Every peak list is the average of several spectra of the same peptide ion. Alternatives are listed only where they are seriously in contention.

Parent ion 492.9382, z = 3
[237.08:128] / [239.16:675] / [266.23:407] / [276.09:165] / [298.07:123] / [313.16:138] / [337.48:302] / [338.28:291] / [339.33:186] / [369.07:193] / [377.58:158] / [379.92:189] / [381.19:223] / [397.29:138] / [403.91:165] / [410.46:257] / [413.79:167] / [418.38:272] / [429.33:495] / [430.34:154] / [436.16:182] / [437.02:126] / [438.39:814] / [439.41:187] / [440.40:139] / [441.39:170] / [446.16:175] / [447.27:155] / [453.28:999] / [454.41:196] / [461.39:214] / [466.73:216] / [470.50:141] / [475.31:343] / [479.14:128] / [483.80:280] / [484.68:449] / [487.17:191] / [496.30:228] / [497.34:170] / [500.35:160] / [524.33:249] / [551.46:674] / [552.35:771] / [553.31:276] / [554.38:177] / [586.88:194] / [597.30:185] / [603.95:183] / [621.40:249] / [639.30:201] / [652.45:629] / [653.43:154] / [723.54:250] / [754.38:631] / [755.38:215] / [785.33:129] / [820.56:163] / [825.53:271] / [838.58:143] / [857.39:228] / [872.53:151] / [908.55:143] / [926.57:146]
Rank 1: THVDVSDATLTAL[Label:13C(6)]K
Chance of being right: 99%
Modifications: a heavy SILAC label on L13; Formula: C57[13C]6H107N17O23; Monoisotopic mass: 1475.7927 Da; Intensity explained: 51%; Bonds covered: 10 of 13; Protein's organism: Escherichia coli; Residues the ladder does not order: T1-H2, V3-D4, L13-K14
Fragment assignments: 239.16 (b2), 266.23 (y2), 337.48 (y3), 438.39 (y4), 439.41 (y4 M+1), 453.28 (b4), 454.41 (b4 M+1), 487.17 (parent-H2O³⁺), 524.33 (a5), 551.46 (y5), 552.35 (b5), 553.31 (b5 M+1), 621.40 (b6-H2O), 639.30 (b6), 652.45 (y6), 653.43 (y6 M+1), 723.54 (y7), 754.38 (b7), 755.38 (b7 M+1), 825.53 (b8), 838.58 (y8), 926.57 (b9)

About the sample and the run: The material is from Escherichia coli. Fragmentation technique: HCD. MS2 resolution: low (0.5 m/z tolerance).